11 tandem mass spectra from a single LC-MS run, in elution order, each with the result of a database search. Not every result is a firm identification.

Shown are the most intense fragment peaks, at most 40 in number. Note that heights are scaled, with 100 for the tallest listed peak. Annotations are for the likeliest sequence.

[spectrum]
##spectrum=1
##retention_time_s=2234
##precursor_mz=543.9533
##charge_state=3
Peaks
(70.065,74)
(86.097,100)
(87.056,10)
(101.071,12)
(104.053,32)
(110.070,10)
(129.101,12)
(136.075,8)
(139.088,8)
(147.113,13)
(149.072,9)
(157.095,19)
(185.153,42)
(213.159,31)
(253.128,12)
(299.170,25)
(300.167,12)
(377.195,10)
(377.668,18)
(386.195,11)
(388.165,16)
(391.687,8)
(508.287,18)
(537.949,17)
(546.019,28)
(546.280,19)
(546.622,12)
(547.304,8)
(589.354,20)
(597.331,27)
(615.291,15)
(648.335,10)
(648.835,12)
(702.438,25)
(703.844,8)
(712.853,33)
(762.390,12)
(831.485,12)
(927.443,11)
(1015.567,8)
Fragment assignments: 147.11 is y1, 589.35 is y5, 702.44 is y6, 831.49 is y7, 1015.57 is y9, 508.29 is y9 2+, 388.17 is b3, 615.29 is b5, 129.10 is y1-H2O, 537.95 is prec-H2O 3+, 70.07 is imm(P), 86.10 is imm(L/I), 87.06 is imm(N), 101.07 is imm(Q), 104.05 is imm(M)
Possible sequences:
* MQQLNPSEISEIIK - very likely, 90%
Modified residues: none
Molecular formula: C70H120N18O24S
Protein's organism: Pseudomonas putida
Precursor neutral mass: 1628.838 Da

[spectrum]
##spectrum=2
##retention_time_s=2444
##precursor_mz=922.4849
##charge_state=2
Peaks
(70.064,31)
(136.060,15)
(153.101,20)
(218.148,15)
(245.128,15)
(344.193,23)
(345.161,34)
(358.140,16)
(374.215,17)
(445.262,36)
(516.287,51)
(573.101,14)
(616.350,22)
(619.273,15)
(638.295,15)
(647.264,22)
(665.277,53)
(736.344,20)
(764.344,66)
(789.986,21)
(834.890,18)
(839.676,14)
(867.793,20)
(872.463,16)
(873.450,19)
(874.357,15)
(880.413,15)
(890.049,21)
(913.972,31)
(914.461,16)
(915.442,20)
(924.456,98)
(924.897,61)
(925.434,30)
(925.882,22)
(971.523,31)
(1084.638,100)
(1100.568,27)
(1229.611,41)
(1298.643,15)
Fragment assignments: 374.22 is y3, 872.46 is y9, 971.52 is y10, 1100.57 is y11, 344.19 is b3, 516.29 is b5, 873.45 is b8, 1229.61 is b12, 913.97 is prec-NH3 2+, 70.06 is imm(P)
Possible sequences:
* VPFATVEEVDAAVAAAQR - very likely, 90%
Modified residues: none
Molecular formula: C81H130N22O27
Protein's organism: Pseudomonas putida
Precursor neutral mass: 1842.955 Da

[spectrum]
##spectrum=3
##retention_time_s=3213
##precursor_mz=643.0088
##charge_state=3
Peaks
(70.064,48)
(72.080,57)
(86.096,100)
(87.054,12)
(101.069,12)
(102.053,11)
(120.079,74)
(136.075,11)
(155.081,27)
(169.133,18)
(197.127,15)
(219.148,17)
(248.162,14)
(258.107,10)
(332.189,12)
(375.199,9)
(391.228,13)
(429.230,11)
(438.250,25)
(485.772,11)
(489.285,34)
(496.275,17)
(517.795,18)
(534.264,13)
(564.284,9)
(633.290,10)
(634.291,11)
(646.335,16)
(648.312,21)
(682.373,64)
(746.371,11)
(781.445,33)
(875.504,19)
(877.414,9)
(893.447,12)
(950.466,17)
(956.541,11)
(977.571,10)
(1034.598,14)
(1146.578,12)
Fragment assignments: 496.28 is y4, 682.37 is y6, 781.45 is y7, 391.23 is y7 2+, 977.57 is y9, 489.29 is y9 2+, 1034.60 is y10, 517.80 is y10 2+, 375.20 is b3, 633.29 is b5, 746.37 is b6, 893.45 is b7, 950.47 is b8, 1146.58 is b10, 219.15 is a2, 155.08 is GP internal, 169.13 is PV-CO internal, 197.13 is PV internal, 258.11 is QE internal, 70.06 is imm(P), 72.08 is imm(V), 86.10 is imm(L/I), 101.07 is imm(Q), 120.08 is imm(F)
Possible sequences:
* VFQEEIFGPVVSVTTFK - near certain, 99%
Modified residues: none
Molecular formula: C92H139N19O26
Protein's organism: Pseudomonas putida
Precursor neutral mass: 1926.005 Da

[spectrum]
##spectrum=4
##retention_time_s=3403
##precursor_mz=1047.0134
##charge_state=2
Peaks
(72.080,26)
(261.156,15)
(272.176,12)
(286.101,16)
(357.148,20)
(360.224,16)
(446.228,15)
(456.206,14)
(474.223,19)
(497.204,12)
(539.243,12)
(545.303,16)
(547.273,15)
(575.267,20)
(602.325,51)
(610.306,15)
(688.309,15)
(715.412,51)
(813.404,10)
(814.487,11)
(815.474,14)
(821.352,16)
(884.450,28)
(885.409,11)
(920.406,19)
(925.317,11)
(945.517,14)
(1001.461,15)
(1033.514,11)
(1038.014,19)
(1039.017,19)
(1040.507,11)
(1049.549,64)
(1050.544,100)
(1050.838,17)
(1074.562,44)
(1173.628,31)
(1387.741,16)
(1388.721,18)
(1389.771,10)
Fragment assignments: 261.16 is y2, 360.22 is y3, 545.30 is y5, 602.33 is y6, 715.41 is y7, 814.49 is y8, 945.52 is y9, 1074.56 is y10, 1173.63 is y11, 1387.74 is y13, 474.22 is b5, 575.27 is b6, 920.41 is b9, 456.21 is b5-H2O, 1001.46 is b10-H2O, 446.23 is a5, 547.27 is a6, 1038.01 is prec-H2O 2+, 72.08 is imm(V)
Possible sequences:
* VTDSATMDVVEMVLGGQVNK - near certain, 99%
Modified residues: none
Molecular formula: C87H149N23O32S2
Protein's organism: Pseudomonas putida
Precursor neutral mass: 2092.012 Da

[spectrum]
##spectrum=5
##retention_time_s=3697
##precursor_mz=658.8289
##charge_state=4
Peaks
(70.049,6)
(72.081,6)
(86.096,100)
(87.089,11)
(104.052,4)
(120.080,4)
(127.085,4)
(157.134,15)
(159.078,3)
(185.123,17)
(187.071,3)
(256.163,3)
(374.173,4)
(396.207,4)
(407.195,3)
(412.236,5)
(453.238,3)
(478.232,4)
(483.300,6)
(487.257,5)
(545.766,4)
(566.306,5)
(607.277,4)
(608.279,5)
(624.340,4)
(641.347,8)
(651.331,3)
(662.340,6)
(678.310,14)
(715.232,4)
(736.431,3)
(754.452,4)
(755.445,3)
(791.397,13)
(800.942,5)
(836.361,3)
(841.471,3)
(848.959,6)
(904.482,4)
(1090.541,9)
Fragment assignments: 407.20 is y3, 478.23 is y4, 607.28 is y5, 678.31 is y6, 791.40 is y7, 396.21 is y7 2+, 904.48 is y8, 1090.54 is y10, 545.77 is y10 2+, 256.16 is b3, 483.30 is b5, 754.45 is b8, 841.47 is b9, 624.34 is b7-NH3, 736.43 is b8-H2O, 157.13 is a2, 159.08 is GT internal, 187.07 is GE internal, 72.08 is imm(V), 86.10 is imm(L/I), 104.05 is imm(M)
Possible sequences:
* AIAQVGTISANSDNSIGEIIAEAMEK - very likely, 90%
Modified residues: none
Molecular formula: C110H186N30O42S
Protein's organism: Pseudomonas putida
Precursor neutral mass: 2631.286 Da

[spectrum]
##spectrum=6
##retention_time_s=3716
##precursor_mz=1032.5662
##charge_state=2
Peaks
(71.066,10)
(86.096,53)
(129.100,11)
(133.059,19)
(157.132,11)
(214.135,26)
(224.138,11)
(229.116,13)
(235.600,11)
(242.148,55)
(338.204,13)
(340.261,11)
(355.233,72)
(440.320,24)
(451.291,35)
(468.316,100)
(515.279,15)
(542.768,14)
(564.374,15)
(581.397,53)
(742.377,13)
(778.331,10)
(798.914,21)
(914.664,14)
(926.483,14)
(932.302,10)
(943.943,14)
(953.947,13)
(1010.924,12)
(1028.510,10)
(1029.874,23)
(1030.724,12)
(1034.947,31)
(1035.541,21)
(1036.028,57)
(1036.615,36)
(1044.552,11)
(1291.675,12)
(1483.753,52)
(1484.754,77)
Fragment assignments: 1044.55 is y10, 1483.75 is y15, 742.38 is y15 2+, 798.91 is y16 2+, 242.15 is b2, 355.23 is b3, 468.32 is b4, 581.40 is b5, 224.14 is b2-H2O, 338.20 is b3-NH3, 451.29 is b4-NH3, 564.37 is b5-NH3, 440.32 is a4, 340.26 is ILI internal, 86.10 is imm(L/I), 1484.75 is y15 isotope
Possible sequences:
* QILILPGDGIGPEIMAEAVK - very likely, 90%
Modified residues: none
Molecular formula: C93H158N22O28S
Protein's organism: Pseudomonas putida
Precursor neutral mass: 2063.118 Da

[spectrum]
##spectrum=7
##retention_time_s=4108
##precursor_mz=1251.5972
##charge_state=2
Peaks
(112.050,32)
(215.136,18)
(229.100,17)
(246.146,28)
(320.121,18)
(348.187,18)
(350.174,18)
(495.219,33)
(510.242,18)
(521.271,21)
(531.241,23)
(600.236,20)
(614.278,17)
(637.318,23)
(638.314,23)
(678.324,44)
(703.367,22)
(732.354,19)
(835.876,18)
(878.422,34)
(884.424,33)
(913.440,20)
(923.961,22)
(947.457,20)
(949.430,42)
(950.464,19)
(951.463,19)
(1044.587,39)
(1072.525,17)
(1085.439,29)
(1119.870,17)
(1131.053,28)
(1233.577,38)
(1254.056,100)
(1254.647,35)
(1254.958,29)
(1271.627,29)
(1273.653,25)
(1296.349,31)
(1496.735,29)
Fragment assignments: 637.32 is y5, 1496.74 is y12, 1072.53 is y19 2+, 531.24 is b6, 878.42 is b9, 614.28 is b7-H2O
Possible sequences:
* STGIGDTVFAGPEPEFFIFDEVK - long shot, 30%
* STGLGDTVFAGPEPEFFIFDEVK - long shot, 30%
Precursor neutral mass: 2501.180 Da

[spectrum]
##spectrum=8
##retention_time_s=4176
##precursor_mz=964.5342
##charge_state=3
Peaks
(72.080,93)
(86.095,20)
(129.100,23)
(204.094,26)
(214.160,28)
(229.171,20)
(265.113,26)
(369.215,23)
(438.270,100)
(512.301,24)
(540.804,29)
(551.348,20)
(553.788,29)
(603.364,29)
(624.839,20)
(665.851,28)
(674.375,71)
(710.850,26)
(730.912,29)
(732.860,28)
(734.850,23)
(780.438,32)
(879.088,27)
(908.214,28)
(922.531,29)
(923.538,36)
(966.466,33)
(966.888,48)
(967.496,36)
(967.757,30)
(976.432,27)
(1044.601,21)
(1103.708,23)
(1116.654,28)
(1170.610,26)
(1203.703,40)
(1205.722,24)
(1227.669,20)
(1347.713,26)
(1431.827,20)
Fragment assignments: 438.27 is y4, 551.35 is y5, 922.53 is y10, 1203.70 is y13, 1431.83 is y15, 553.79 is b10 2+, 624.84 is b12 2+, 1347.71 is b13, 674.38 is b13 2+, 730.91 is b14 2+, 780.44 is b15 2+, 1227.67 is b25 2+, 129.10 is y1-H2O, 665.85 is b13-NH3 2+, 72.08 is imm(V), 86.10 is imm(L/I)
Possible sequences:
* LIELHDASNIAAVIVEPLAGSAGVLPPPK - very likely, 90%
Modified residues: none
Molecular formula: C132H219N33O39
Protein's organism: Pseudomonas putida
Precursor neutral mass: 2890.581 Da

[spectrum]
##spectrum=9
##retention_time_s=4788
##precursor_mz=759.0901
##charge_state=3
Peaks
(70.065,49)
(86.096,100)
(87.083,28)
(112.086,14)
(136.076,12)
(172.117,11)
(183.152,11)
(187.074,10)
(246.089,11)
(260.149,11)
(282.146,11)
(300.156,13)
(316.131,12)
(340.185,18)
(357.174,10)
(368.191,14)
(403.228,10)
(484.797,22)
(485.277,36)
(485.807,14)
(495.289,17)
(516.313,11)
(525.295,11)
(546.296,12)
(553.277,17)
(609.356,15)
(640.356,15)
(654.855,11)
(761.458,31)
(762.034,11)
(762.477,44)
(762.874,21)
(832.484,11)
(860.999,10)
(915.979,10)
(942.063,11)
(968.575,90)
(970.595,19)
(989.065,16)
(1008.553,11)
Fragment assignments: 403.23 is y3, 516.31 is y4, 968.58 is y8, 484.80 is y8 2+, 187.07 is b2, 300.16 is b3, 357.17 is b4, 282.15 is b3-H2O, 340.19 is PLE internal, 70.07 is imm(P), 86.10 is imm(L/I), 112.09 is imm(R-NH3)
Possible sequences:
* DAIGAGAGSLGPLNLPLEIIIDR - very likely, 90%
Modified residues: none
Molecular formula: C101H171N27O32
Protein's organism: Pseudomonas putida
Precursor neutral mass: 2274.248 Da

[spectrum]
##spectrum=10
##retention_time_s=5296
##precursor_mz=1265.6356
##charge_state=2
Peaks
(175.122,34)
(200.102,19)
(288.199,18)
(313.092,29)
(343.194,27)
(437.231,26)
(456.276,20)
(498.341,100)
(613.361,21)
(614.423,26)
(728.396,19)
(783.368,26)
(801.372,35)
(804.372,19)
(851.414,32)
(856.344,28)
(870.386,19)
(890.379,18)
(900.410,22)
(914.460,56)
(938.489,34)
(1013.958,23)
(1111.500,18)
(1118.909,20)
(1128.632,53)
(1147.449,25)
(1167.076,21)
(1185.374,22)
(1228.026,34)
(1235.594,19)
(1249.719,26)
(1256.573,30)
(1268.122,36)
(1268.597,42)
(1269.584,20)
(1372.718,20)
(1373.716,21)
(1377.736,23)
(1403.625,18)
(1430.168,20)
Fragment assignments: 288.20 is y2, 498.34 is y4, 613.36 is y5, 1128.63 is y10, 1372.72 is y12, 801.37 is b8, 914.46 is b9, 783.37 is b8-H2O, 1373.72 is y12 isotope
Possible sequences:
* ALAMDADILLMDEPFSALDPLIR - very likely, 90%
Modified residues: none
Molecular formula: C113H184N26O35S2
Protein's organism: Pseudomonas putida
Precursor neutral mass: 2529.257 Da

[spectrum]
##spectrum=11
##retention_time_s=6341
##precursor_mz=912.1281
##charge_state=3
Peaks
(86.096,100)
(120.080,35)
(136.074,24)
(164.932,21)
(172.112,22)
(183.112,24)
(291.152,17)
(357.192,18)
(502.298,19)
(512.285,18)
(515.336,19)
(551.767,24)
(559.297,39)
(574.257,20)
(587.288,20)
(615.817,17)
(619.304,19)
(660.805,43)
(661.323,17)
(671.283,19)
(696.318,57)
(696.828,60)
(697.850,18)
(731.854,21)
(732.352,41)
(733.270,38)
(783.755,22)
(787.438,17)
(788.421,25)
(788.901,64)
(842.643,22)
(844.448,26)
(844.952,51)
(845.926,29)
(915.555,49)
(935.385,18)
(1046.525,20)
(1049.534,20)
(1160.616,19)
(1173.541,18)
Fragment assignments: 502.30 is y4, 787.44 is y7, 844.45 is y8, 1046.53 is y10, 1173.54 is b11, 86.10 is imm(L/I), 120.08 is imm(F), 136.07 is imm(Y)
Possible sequences:
* FPDPSANPYLAFAALLMAGLDGIQNK - toss-up, 60%
Precursor neutral mass: 2733.362 Da

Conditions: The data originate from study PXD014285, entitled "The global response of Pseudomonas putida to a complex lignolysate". Sample organism: Pseudomonas putida KT2440. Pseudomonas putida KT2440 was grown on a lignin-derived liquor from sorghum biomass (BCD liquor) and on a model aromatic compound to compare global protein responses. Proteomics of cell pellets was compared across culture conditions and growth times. Sample conditions: strain: KT2440; material: cell pellet; time: 10 hours. The sample was digested using trypsin. The measurements were made on 6550 iFunnel Q-TOF LC/MS.